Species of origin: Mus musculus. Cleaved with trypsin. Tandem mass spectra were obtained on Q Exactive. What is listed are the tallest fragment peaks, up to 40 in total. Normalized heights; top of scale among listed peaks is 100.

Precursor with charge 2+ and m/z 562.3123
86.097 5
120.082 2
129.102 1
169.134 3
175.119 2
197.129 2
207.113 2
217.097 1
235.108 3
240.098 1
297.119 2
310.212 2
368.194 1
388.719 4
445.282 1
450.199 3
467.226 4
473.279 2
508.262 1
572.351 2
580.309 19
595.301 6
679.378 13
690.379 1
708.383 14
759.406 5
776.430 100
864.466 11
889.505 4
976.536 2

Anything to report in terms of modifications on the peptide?
No, none.

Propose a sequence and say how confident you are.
{"FSIPVIYER": "secure"}

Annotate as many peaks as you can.
imm(L/I) (86.10), imm(F) (120.08), internal PV-CO (169.13), y1 (175.12), internal PV (197.13), a2 (207.11), b2-H2O (217.10), b2 (235.11), internal IPV (310.21), y6^2+ (388.72), y3-NH3 (450.20), y3 (467.23), internal PVIY (473.28), y4 (580.31), y5 (679.38), y6-NH3 (759.41), y6 (776.43)

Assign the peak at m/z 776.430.
The peak at m/z 776.430 is assigned to y6, which represents the last 6 residues (PVIYER), charge 1+.

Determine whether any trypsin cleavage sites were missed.
No.

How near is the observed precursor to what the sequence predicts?
From the calculated m/z, 562.3109, an error of +2.4 ppm follows.

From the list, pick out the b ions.
b2.